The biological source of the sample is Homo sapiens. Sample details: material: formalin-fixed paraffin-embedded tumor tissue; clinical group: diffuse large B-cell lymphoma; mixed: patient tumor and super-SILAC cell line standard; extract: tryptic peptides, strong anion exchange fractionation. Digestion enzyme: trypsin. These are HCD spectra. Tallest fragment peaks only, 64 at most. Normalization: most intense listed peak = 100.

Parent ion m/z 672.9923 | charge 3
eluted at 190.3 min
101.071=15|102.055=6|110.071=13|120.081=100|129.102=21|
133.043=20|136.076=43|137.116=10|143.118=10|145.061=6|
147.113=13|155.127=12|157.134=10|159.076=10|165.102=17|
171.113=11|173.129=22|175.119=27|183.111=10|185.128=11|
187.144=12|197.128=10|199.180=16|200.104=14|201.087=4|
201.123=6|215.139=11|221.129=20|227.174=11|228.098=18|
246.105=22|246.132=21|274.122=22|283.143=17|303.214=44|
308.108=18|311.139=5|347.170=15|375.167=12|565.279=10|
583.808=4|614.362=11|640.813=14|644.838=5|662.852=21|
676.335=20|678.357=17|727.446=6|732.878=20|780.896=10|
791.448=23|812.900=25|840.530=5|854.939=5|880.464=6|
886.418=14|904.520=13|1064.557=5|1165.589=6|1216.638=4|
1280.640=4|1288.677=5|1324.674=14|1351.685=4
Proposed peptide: SGTFC[Carbamidomethyl]LADTC[Carbamidomethyl]LLLM[Oxidation]DKR
Probability correct: 99%
Mods: carbamidomethylation on C5, carbamidomethylation on C10 and oxidation on M14 | Monoisotopic mass: 2015.9479 Da | Mass error: +3.6 ppm | Explained intensity: 60% | Bond coverage: 14 of 16 | From protein: Tyrosine-protein phosphatase non-receptor type 1 (PTPN1, P18031) | Neutral mass: 2015.955 Da | Stretches of unproven order: S1-G2, M14-D15
Annotated peaks:
ion	m/z
y1	175.119
y2	303.214
y4	565.279
y4 2+	283.143
y5	678.357
y6	791.448
y7	904.520
y8	1064.557
y9	1165.589
y10	1280.640
y10 2+	640.813
y11	1351.685
y11 2+	676.335
y12 2+	732.878
y13 2+	812.900
y14 2+	886.418
b2	145.061
b3	246.105
y5-CH4SO	614.362
y6-CH4SO	727.446
y7-CH4SO	840.530
y10-CH4SO	1216.638
y13-CH4SO 2+	780.896
b3-H2O	228.098
b4-H2O	375.167
internal LA-CO	157.134
internal GT	159.076
internal LA	185.128
internal LL-CO	199.180
internal LL	227.174
internal C[Carbamidomethyl]L	274.122
internal FC[Carbamidomethyl]	308.108
immonium F	120.081
immonium C(cam)	133.043